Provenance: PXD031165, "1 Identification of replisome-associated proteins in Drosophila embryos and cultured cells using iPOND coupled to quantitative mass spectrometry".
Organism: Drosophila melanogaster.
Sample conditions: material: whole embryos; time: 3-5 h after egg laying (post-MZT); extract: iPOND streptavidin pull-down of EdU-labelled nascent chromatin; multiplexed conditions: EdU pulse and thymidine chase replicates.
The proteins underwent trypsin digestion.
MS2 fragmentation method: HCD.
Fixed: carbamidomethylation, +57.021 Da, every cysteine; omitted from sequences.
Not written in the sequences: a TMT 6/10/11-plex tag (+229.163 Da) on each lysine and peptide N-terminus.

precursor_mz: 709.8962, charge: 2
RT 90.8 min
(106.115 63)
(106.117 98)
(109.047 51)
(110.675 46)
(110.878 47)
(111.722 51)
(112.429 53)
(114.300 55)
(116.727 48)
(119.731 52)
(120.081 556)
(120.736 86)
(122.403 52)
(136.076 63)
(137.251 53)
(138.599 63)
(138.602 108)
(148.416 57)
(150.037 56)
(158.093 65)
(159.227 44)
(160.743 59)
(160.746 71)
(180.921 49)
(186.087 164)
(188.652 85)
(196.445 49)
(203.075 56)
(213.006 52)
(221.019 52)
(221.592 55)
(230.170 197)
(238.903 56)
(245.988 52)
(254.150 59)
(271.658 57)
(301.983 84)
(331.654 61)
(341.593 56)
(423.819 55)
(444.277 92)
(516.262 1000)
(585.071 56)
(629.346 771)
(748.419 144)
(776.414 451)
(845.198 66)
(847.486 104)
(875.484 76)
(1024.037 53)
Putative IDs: not identified